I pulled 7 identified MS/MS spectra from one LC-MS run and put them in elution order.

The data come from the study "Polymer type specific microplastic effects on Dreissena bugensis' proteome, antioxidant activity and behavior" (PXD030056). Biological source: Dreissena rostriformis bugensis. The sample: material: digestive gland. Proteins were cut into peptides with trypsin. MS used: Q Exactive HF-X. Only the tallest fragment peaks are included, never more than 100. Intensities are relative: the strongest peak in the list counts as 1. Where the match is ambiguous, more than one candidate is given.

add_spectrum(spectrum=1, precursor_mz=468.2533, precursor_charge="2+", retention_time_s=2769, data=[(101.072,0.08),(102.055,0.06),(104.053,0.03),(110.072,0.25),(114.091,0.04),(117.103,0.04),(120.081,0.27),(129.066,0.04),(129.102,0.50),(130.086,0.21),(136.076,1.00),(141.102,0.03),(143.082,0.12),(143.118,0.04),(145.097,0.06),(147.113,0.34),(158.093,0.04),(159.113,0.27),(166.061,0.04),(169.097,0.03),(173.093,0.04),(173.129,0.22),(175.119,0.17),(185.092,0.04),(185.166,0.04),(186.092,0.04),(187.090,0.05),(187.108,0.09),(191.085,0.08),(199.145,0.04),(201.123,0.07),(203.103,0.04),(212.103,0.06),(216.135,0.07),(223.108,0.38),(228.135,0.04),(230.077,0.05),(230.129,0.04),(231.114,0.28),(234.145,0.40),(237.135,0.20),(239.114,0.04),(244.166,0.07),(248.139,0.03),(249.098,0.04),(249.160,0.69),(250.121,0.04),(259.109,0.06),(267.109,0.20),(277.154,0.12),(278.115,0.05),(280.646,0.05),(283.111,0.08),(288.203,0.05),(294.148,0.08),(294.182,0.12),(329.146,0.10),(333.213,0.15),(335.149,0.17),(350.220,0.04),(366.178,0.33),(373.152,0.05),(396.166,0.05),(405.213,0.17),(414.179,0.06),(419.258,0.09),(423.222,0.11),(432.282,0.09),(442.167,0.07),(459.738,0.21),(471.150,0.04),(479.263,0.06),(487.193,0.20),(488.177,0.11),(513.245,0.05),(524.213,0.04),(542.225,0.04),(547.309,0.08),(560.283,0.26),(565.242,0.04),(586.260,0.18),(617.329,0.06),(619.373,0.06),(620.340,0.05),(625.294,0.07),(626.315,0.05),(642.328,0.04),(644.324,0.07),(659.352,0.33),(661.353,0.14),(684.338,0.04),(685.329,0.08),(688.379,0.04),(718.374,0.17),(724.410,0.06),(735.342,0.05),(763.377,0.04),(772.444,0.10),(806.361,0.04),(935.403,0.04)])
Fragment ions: 147.113 [y(1)] | 294.182 [y(2)] | 423.222 [y(3)] | 560.283 [y(4)] | 280.646 [y(4)^2] | 659.352 [y(5)] | 772.444 [y(6)] | 277.154 [b(2)] | 642.328 [b(5)] | 129.102 [y(1)-H2O] | 130.086 [y(1)-NH3] | 405.213 [y(3)-H2O] | 248.139 [b(4)-H2O^2] | 249.160 [a(2)] | 459.738 [p-NH3^2] | 350.220 [internal IVH] | 366.178 [internal VHE] | 396.166 [internal HEF-H2O] | 414.179 [internal HEF] | 479.263 [internal IVHE] | 513.245 [internal VHEF] | 102.055 [imm. E] | 110.072 [imm. H] | 120.081 [imm. F] | 136.076 [imm. Y]
Possible peptides: {"YIVHEFK": "99%"}
Calculated mass: 934.4913 Da
Mass error: +0.8 ppm

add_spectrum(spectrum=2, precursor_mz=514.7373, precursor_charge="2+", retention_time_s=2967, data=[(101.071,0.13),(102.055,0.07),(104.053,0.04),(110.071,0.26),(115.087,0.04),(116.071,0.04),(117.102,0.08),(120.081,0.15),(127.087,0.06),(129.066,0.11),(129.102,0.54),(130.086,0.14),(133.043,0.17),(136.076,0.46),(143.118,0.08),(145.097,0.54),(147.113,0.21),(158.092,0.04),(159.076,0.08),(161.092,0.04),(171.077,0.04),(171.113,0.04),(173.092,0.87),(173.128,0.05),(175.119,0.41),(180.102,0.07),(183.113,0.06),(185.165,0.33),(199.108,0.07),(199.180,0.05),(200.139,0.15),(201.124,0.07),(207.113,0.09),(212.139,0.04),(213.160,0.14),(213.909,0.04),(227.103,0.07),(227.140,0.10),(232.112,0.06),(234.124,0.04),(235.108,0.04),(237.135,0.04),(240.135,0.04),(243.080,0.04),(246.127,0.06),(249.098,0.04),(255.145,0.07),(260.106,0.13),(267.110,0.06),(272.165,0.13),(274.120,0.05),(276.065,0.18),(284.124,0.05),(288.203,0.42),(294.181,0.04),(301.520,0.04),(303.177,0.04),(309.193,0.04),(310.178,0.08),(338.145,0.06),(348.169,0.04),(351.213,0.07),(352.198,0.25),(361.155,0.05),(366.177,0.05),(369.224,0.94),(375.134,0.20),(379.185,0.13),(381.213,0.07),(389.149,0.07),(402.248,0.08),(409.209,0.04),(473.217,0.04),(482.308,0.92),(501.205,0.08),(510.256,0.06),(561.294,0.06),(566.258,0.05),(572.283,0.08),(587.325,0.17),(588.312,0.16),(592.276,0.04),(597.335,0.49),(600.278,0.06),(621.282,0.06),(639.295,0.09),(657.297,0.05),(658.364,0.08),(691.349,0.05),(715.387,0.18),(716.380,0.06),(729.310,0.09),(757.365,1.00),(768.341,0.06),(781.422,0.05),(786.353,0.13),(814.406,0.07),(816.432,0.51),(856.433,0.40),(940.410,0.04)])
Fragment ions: 147.113 [y(1)] | 310.178 [y(2)] | 381.213 [y(3)] | 510.256 [y(4)] | 639.295 [y(5)] | 129.066 [b(2)] | 129.102 [y(1)-H2O] | 130.086 [y(1)-NH3] | 621.282 [y(5)-H2O] | 940.410 [y(8)-NH3] | 501.205 [b(5)-H2O] | 101.071 [a(2)] | 102.055 [imm. E] | 120.081 [imm. F] | 136.076 [imm. Y]
Possible peptides: {"AGNFEEAYK": "90%"}
Calculated mass: 1027.4611 Da
Mass error: -1.0 ppm
Likely also present: TAVC[Carbamidomethyl]DIPPR (2+, m/z 514.76): 173.092 [b(2)] | 175.119 [y(1)] | 369.224 [y(3)] | 482.308 [y(4)] | 597.335 [y(5)] | 757.365 [y(6)] | 856.433 [y(7)]

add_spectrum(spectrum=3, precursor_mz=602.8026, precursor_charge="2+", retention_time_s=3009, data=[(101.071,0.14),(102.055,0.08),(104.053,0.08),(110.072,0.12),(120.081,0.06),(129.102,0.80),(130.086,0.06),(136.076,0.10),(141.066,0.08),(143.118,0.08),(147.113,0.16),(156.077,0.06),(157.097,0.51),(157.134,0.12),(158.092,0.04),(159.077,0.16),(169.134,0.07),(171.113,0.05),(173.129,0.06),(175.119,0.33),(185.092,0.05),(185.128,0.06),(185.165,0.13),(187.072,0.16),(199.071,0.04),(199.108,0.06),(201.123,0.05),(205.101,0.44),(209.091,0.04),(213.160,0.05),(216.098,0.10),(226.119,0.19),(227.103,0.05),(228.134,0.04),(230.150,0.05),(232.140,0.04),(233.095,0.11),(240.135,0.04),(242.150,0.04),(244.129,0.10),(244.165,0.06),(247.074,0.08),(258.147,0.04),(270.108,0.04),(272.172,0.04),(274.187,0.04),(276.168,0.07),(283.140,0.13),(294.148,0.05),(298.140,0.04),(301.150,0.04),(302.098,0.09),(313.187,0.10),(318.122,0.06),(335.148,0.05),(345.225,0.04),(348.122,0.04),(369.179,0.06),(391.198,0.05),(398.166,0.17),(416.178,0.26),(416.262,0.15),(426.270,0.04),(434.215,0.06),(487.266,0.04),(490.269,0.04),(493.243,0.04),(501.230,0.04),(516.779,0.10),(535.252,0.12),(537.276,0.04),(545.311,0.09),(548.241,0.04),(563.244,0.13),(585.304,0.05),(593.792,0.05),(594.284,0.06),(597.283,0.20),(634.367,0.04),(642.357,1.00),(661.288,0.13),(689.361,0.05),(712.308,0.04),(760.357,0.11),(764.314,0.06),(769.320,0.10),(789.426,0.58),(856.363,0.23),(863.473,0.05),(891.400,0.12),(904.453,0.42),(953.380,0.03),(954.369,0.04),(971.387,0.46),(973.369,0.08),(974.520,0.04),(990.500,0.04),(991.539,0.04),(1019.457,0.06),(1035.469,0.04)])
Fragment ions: 175.119 [y(1)] | 274.187 [y(2)] | 345.225 [y(3)] | 416.262 [y(4)] | 642.357 [y(6)] | 789.426 [y(7)] | 904.453 [y(8)] | 516.779 [y(9)^2] | 301.150 [b(3)] | 416.178 [b(4)] | 563.244 [b(5)] | 158.092 [y(1)-NH3] | 283.140 [b(3)-H2O] | 398.166 [b(4)-H2O] | 535.252 [a(5)] | 593.792 [p-H2O^2] | 594.284 [p-NH3^2] | 242.150 [internal AAV] | 298.140 [internal PEA] | 369.179 [internal PEAA] | 391.198 [internal KDF] | 102.055 [imm. E] | 120.081 [imm. F]
Possible peptides: {"GDKDFPEAAVR": "99%"}
Calculated mass: 1203.5884 Da
Mass error: +1.9 ppm

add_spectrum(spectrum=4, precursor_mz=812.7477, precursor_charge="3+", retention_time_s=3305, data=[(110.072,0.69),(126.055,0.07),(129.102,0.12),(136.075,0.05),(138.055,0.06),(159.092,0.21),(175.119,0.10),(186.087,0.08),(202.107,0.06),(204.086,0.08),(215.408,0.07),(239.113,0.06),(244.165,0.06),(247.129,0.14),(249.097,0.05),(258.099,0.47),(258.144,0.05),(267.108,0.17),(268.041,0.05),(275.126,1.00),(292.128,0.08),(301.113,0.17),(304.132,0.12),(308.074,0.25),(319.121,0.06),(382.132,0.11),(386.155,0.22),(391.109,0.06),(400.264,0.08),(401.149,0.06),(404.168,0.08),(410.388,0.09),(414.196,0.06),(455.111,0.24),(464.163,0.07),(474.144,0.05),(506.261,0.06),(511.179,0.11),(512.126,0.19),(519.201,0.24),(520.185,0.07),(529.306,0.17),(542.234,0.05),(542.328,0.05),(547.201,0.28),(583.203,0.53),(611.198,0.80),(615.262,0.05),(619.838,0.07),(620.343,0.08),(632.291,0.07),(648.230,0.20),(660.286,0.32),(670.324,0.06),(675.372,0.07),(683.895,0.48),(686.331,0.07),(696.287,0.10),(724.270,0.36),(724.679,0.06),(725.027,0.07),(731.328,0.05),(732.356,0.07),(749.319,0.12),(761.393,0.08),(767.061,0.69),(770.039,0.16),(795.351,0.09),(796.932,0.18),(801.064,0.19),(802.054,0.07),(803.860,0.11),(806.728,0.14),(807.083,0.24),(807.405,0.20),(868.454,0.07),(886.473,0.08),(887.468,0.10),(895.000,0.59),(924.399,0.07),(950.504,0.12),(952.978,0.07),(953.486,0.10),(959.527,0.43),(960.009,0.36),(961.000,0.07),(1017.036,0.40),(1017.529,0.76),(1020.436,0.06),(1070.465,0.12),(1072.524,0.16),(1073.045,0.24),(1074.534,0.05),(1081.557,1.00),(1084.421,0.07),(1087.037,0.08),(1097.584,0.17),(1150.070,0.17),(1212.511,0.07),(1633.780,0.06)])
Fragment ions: 244.165 [y(2)] | 400.264 [y(3)] | 529.306 [y(4)] | 887.468 [y(8)] | 1097.584 [y(10)] | 683.895 [y(12)^2] | 796.932 [y(14)^2] | 895.000 [y(16)^2] | 959.527 [y(17)^2] | 1017.036 [y(18)^2] | 1081.557 [y(19)^2] | 1150.070 [y(20)^2] | 767.061 [y(20)^3] | 275.126 [b(2)] | 404.168 [b(3)] | 519.201 [b(4)] | 648.230 [b(5)] | 1070.465 [b(9)] | 670.324 [b(11)^2] | 129.102 [y(1)-H2O] | 675.372 [y(12)-NH3^2] | 886.473 [y(16)-NH3^2] | 950.504 [y(17)-H2O^2] | 1073.045 [y(19)-NH3^2] | 386.155 [b(3)-H2O] | 247.129 [a(2)] | 806.728 [p-H2O^3] | 807.083 [p-NH3^3] | 239.113 [internal HE-CO] | 249.097 [internal HE-H2O] | 267.108 [internal HE] | 382.132 [internal HED] | 511.179 [internal HEDE] | 110.072 [imm. H] | 1017.529 [y(18)^2 M+1]
Possible peptides: {"HHEDEPVPEIRPISAAEERPK": "99%"}
Calculated mass: 2435.2193 Da
Mass error: +0.8 ppm

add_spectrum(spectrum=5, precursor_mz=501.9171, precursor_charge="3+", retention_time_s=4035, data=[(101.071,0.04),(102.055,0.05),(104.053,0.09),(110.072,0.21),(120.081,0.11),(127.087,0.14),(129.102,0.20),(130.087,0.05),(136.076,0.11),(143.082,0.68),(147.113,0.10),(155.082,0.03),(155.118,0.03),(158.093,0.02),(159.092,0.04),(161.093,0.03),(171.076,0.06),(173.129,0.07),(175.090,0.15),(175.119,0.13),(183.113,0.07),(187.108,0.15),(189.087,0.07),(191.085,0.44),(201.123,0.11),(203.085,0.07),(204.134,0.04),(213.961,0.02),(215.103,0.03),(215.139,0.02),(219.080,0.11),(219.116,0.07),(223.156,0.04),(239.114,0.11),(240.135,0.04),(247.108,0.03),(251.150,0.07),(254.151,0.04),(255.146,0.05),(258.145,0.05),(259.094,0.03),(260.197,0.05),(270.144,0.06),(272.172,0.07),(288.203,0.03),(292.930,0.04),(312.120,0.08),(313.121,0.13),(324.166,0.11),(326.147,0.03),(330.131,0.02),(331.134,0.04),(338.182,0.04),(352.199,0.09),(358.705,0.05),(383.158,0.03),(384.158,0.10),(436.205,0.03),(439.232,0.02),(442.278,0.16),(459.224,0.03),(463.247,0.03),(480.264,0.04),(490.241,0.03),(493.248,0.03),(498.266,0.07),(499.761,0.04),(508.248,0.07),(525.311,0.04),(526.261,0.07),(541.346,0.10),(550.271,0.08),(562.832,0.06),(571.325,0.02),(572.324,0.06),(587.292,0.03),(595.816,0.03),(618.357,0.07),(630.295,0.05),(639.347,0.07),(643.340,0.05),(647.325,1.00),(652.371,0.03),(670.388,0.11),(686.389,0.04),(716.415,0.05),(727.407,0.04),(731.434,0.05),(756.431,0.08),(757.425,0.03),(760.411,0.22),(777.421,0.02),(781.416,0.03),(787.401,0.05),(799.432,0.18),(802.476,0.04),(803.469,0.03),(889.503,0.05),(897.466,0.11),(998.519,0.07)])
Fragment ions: 175.119 [y(1)] | 493.248 [y(4)] | 550.271 [y(5)] | 647.325 [y(6)] | 324.166 [y(6)^2] | 760.411 [y(7)] | 897.466 [y(8)] | 998.519 [y(9)] | 499.761 [y(9)^2] | 643.340 [y(12)^2] | 219.080 [b(2)] | 158.093 [y(1)-NH3] | 630.295 [y(6)-NH3] | 191.085 [a(2)] | 326.147 [internal PGGN] | 338.182 [internal VTH] | 352.199 [internal THL] | 439.232 [internal TVTH] | 104.053 [imm. M] | 110.072 [imm. H] | 120.081 [imm. F]
Possible peptides: {"SMSTVTHLPGGNFR": "99%"}
Calculated mass: 1502.7300 Da
Mass error: -0.3 ppm

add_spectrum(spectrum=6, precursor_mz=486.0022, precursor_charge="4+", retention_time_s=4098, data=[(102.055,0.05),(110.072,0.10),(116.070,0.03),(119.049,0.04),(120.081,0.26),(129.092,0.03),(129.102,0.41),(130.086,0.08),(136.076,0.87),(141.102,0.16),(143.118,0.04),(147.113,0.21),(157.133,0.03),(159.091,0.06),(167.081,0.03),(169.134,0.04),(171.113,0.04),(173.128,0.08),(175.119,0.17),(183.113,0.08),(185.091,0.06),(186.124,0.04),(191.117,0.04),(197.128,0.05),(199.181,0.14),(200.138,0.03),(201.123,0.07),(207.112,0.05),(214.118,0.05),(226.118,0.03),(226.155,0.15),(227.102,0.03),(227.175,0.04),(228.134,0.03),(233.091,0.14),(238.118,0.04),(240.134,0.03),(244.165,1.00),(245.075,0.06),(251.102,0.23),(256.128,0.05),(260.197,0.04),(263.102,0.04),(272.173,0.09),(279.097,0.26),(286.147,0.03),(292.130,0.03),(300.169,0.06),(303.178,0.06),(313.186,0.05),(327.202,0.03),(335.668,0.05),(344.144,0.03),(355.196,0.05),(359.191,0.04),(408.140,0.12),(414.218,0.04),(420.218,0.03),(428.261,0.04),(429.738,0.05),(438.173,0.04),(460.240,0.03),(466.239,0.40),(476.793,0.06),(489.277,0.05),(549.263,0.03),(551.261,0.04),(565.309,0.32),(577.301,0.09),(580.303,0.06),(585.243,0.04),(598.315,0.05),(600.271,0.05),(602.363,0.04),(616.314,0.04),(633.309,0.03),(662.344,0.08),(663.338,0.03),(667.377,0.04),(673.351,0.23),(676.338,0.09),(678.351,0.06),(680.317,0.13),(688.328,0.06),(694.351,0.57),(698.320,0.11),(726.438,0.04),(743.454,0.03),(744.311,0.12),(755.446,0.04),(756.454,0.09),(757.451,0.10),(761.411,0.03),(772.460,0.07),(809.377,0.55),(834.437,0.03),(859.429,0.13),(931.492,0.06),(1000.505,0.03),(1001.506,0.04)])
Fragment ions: 147.113 [y(1)] | 244.165 [y(2)] | 359.191 [y(3)] | 577.301 [y(5)] | 834.437 [y(8)] | 931.492 [y(9)] | 466.239 [y(9)^2] | 228.134 [b(2)] | 551.261 [b(5)] | 698.320 [b(6)] | 633.309 [b(12)^2] | 129.102 [y(1)-H2O] | 130.086 [y(1)-NH3] | 226.155 [y(2)-H2O] | 565.309 [y(11)-NH3^2] | 680.317 [b(6)-H2O] | 200.138 [a(2)] | 238.118 [internal PSA-H2O] | 256.128 [internal PSA] | 313.186 [internal PSK] | 355.196 [internal PSAV] | 438.173 [internal NEHG] | 102.055 [imm. E] | 110.072 [imm. H] | 120.081 [imm. F]
Possible peptides: {"LNEHGFPSKPSAVAFDPK": "99%"}
Calculated mass: 1939.9792 Da
Mass error: +0.2 ppm

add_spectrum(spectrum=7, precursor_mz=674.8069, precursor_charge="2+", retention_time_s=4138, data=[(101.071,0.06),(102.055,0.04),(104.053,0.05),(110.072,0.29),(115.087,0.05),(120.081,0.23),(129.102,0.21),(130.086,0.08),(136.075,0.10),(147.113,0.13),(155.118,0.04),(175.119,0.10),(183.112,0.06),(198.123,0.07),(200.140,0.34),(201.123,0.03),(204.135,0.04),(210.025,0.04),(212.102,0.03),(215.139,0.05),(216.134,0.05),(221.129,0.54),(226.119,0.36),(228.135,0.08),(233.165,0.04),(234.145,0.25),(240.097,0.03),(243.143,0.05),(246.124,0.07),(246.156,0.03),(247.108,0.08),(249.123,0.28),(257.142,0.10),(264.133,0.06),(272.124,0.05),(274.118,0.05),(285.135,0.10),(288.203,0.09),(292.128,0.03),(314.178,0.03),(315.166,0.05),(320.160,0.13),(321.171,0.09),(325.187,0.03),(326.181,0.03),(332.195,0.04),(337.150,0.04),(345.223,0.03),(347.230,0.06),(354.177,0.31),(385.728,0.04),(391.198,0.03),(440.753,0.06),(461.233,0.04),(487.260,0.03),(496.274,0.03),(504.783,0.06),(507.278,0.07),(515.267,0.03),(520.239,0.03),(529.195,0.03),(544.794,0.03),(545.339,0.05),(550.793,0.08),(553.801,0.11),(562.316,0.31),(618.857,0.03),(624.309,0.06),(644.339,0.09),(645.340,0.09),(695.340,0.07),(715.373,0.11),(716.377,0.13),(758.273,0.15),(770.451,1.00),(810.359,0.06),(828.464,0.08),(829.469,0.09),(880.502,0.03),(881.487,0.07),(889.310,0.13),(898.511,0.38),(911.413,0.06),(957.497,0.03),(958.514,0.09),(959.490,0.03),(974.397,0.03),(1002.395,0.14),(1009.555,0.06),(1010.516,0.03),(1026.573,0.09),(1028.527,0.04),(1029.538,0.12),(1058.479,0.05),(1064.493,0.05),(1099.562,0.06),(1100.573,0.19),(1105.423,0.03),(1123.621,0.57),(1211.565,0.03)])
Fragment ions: 147.113 [y(1)] | 234.145 [y(2)] | 347.230 [y(3)] | 1064.493 [y(9)] | 1211.565 [y(10)] | 285.135 [b(2)] | 529.195 [b(4)] | 758.273 [b(6)] | 889.310 [b(7)] | 1002.395 [b(8)] | 129.102 [y(1)-H2O] | 130.086 [y(1)-NH3] | 216.134 [y(2)-H2O] | 257.142 [a(2)] | 974.397 [a(8)] | 102.055 [imm. E] | 104.053 [imm. M] | 110.072 [imm. H] | 120.081 [imm. F]
Possible peptides: {"HFDENDMLISK": "90%"}
Calculated mass: 1347.6129 Da
Mass error: -10.1 ppm
Likely also present: TFAAEIAHSVSSK (2+, m/z 674.35): 249.123 [b(2)] | 320.160 [b(3)] | 391.198 [b(4)] | 507.278 [y(5)] | 520.239 [b(5)] | 644.339 [y(6)] | 715.373 [y(7)] | 957.497 [y(9)]